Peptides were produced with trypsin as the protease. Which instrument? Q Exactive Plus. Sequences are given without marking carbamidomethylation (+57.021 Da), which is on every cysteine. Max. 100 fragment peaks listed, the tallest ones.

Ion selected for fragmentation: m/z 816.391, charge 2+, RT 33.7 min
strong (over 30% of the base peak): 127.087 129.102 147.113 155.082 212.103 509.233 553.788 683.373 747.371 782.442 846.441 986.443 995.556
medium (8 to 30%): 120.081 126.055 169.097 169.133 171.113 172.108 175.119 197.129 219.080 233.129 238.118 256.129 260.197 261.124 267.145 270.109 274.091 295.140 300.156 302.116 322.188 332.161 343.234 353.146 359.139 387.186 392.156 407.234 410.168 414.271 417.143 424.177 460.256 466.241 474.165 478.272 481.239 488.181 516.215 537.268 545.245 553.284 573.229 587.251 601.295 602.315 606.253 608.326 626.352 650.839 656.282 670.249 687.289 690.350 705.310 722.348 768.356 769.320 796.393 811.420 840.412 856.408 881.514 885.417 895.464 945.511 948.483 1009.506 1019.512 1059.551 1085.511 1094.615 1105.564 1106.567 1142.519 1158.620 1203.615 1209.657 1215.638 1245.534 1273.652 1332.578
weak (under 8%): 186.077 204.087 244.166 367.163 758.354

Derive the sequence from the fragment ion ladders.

Precursor record: m/z 816.391 | charge 2+ | neutral mass 1630.767 Da.

The y ladder begins at 19.018 (water plus a proton) and is read from the C-terminus:
y1 147.113: +128.095 = K
y2 260.197: +113.084 = L/I
y3 407.234: +147.037 = M(+15.99)
y4 478.272: +71.038 = A
y6 690.350: +212.078 = a gap consistent with D + P
y7 747.371: +57.021 = G
y8 846.441: +99.070 = V
y9 945.511: +99.070 = V
y10 1059.551: +114.040 = N
y11 1158.620: +99.069 = V
y12 1273.652: +115.032 = D
Intact peptide (MH+) less the final y ion: 358.12 = residues left unassigned

Here is the b series, read from the N-terminus and starting from a proton (1.007):
b2 155.082: +154.075 = a gap consistent with G + P
b3 212.103: +57.021 = G
b4 359.139: +147.036 = M(+15.99)
b5 474.165: +115.026 = D
b6 573.229: +99.064 = V
b ion 885.417: +312.188 = tentatively R + R

So far the sequence reads <154.075>GM[Oxidation]DVNVVG<212.078>AM[Oxidation]LK, with masses in place of the unread parts. Mass does not tell L from I, so L stands for either.

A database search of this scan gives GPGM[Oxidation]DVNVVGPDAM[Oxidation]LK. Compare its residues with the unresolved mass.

GP accounts for the 154.075 gap (calc. 154.074).
PD accounts for the 212.078 gap (calc. 212.080).
The peptide's calculated mass is 1630.769 Da.

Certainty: 99%
Assigned peaks:
a2 127.087
y1-H2O 129.102
y1 147.113
b2 155.082
b3 212.103
y2 260.197
internal GPD 270.109
b4-CH4SO 295.140
internal PGM[Oxidation] 302.116
y3-CH4SO 343.234
b4 359.139
y3 407.234
b5-CH4SO 410.168
y4-CH4SO 414.271
internal PGM[Oxidation]D 417.143
y4-H2O 460.256
b5 474.165
y4 478.272
b6-CH4SO 509.233
internal PGM[Oxidation]DV 516.215
b6 573.229
y6-CH4SO 626.352
b7-NH3 670.249
y7-CH4SO 683.373
y6 690.350
b8-CH4SO 722.348
y7 747.371
b8-NH3 769.320
y8-CH4SO 782.442
y8 846.441
y9-CH4SO 881.514
b9 885.417
y9 945.511
y10-CH4SO 995.556
y10 1059.551
y11-CH4SO 1094.615
y11 1158.620
y12-CH4SO 1209.657
y12 1273.652